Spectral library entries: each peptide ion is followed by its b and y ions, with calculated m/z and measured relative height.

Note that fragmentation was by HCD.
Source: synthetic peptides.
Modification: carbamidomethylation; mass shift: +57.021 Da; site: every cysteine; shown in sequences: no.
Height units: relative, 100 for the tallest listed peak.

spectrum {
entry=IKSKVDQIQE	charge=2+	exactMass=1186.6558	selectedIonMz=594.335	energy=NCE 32
MZ	RelativeIntensity	Annotation
148.0604	23	y1
242.1863	27	b2
276.1190	56	y2
329.2183	6	b3
389.2031	9	y3
400.2372	17	b7++
430.2296	8	y7++
456.7793	17	b8++
457.3133	5	b4
517.2617	5	y4
520.8086	26	b9++
537.7931	18	y9++
556.3817	12	b5
799.4672	84	b7
859.4520	8	y7
912.5513	100	b8
946.4840	79	y8
1040.6099	11	b9
1074.5790	10	y9
}

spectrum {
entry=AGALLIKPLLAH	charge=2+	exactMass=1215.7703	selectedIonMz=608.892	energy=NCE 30
MZ	RelativeIntensity	Annotation
129.0659	5	b2
156.0768	100	y1
200.1030	39	b3
227.1139	38	y2
313.1870	58	b4
339.7185	3	y6++
340.1979	10	y3
396.2605	3	y7++
426.2711	57	b5
452.8026	14	y8++
509.3446	26	y9++
539.3552	21	b6
544.8632	13	y10++
550.3348	62	y5
573.3739	12	y11++
667.4501	5	b7
678.4297	54	y6
791.5138	63	y7
877.5870	7	b9
904.5978	37	y8
990.6710	11	b10
1017.6819	5	y9
1061.7081	26	b11
}

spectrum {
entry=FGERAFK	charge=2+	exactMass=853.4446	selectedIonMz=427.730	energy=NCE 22
MZ	RelativeIntensity	Annotation
147.1128	36	y1
205.0972	10	b2
294.1812	9	y2
325.6847	1	y5++
334.1397	8	b3
354.1954	16	y6++
365.2183	2	y3
490.2408	4	b4
521.3195	13	y4
561.2780	13	b5
650.3621	15	y5
707.3835	57	y6
708.3464	100	b6
}

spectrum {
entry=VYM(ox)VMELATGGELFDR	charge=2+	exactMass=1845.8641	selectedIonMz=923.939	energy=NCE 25
MZ	RelativeIntensity	Annotation
175.1190	13	y1
263.1390	7	b2
290.1459	13	y2
410.1744	61	b3
437.2143	18	y3
509.2428	28	b4
550.2984	15	y4
640.2833	17	b5
679.3409	5	y5
736.3624	29	y6
769.3259	27	b6
792.8735	12	y14++
793.3839	74	y7
882.4100	20	b7
894.4316	86	y8
953.4471	21	b8
965.4687	100	y9
1054.4948	6	b9
1078.5527	49	y10
1207.5953	49	y11
1338.6359	60	y12
1437.7042	27	y13
}

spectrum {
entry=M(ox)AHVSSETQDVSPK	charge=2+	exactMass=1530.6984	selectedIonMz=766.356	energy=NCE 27
MZ	RelativeIntensity	Annotation
147.1128	2	y1
244.1656	41	y2
331.1976	30	y3
356.1387	31	b3
430.2660	21	y4
455.2071	33	b4
542.2391	11	b5
545.2930	2	y5
551.7271	2	b10++
644.7773	3	b12++
657.3203	100	y12++
692.8388	3	y13++
758.3138	3	b7
774.3992	7	y7
903.4418	6	y8
987.4200	2	b9
990.4738	15	y9
1077.5059	86	y10
1102.4470	20	b10
1176.5742	35	y11
1201.5154	15	b11
1288.5474	19	b12
1313.6332	3	y12
}

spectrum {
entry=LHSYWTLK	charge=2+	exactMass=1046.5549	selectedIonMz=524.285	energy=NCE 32
MZ	RelativeIntensity	Annotation
147.1128	28	y1
251.1503	87	b2
260.1969	15	y2
338.1823	9	b3
361.2445	14	y3
467.7427	100	y7++
501.2456	3	b4
547.3239	9	y4
687.3250	3	b5
710.3872	12	y5
788.3726	8	b6
797.4192	84	y6
901.4567	2	b7
934.4781	6	y7
}

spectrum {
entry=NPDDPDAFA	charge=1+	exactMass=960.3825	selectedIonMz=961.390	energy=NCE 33
MZ	RelativeIntensity	Annotation
212.1030	47	b2
237.1234	14	y2
308.1605	4	y3
327.1299	13	b3
423.1874	4	y4
442.1569	100	b4
520.2402	98	y5
539.2096	4	b5
635.2672	7	y6
654.2366	16	b6
725.2737	49	b7
847.3469	17	y8
872.3421	17	b8
}

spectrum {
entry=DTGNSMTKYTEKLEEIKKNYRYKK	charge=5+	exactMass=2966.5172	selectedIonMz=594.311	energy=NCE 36
MZ	RelativeIntensity	Annotation
147.1128	62	y1
217.0819	100	b2
275.2078	6	y2
376.5610	3	y8+++
414.2557	11	y9+++
436.2429	14	y6++
438.2711	6	y3
457.2699	5	y10+++
475.1783	6	b5
500.2903	46	y7++
537.9788	14	y12+++
564.3378	41	y8++
580.6771	29	y13+++
620.8799	44	y9++
623.6913	6	y14+++
657.3738	33	y15+++
685.4012	41	y10++
711.7283	59	y16+++
749.9225	89	y11++
754.4266	29	y17+++
757.4355	20	y5
788.1091	39	y18+++
806.4645	93	y12++
831.7893	16	y19+++
860.8000	28	y20+++
870.5120	29	y13++
871.4785	67	y6
935.0333	15	y14++
985.5571	22	y15++
999.5734	39	y7
1067.0887	38	y16++
1127.6683	10	y8
1181.6600	5	y18++
}

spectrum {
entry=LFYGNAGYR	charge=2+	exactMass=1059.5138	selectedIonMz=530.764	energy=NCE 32
MZ	RelativeIntensity	Annotation
175.1190	6	y1
261.1598	21	b2
338.1823	1	y2
395.2037	5	y3
400.6879	2	y7++
466.2408	5	y4
580.2838	7	y5
637.3052	42	y6
800.3686	100	y7
947.4370	20	y8
}